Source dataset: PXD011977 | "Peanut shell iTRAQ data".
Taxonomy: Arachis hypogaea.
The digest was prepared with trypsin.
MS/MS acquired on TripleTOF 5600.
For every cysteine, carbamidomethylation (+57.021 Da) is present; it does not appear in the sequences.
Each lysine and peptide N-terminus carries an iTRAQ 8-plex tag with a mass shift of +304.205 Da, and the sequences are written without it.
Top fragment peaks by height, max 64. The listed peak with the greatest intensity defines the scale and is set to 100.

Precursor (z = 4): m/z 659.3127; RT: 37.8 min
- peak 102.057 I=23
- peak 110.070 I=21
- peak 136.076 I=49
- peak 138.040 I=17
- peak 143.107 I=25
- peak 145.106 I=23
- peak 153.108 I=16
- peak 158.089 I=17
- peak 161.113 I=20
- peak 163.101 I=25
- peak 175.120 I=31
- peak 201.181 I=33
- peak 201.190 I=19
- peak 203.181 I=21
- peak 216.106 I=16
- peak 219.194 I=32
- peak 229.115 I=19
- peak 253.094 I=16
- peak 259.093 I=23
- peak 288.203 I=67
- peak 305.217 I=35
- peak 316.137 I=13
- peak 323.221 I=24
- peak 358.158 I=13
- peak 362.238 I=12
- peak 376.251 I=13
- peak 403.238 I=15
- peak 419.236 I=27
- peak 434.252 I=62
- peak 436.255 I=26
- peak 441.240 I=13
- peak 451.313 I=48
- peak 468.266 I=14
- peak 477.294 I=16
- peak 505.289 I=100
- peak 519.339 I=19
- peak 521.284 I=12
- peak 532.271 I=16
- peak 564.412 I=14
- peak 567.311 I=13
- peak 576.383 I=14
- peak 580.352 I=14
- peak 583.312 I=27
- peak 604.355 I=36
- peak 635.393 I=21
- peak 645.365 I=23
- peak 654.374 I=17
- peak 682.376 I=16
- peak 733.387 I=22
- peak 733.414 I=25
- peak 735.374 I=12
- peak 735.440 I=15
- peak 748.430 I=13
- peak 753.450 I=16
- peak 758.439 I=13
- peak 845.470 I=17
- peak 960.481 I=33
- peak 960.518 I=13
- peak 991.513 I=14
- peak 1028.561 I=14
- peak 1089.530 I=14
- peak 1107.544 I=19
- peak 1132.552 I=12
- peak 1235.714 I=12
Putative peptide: EAVEEGGSSYSQFNSLIEDLR
Confidence: 99%
PTMs: only the fixed ones
Chemical formula: C106[13C]7H176N29[15N]O42
Calculated monoisotopic mass: 2633.2764 Da
Annotated peaks:
* 505.29 = b2
* 288.20 = y2
* 434.25 = b1
* 136.08 = imm(Y)
* 604.36 = b3
* 175.12 = y1
* 733.41 = b4
* 645.37 = y5
* 845.47 = y7
* 477.29 = a2
* 532.27 = y4
* 358.16 = internal VEE
* 758.44 = y6
* 1132.55 = b9-H2O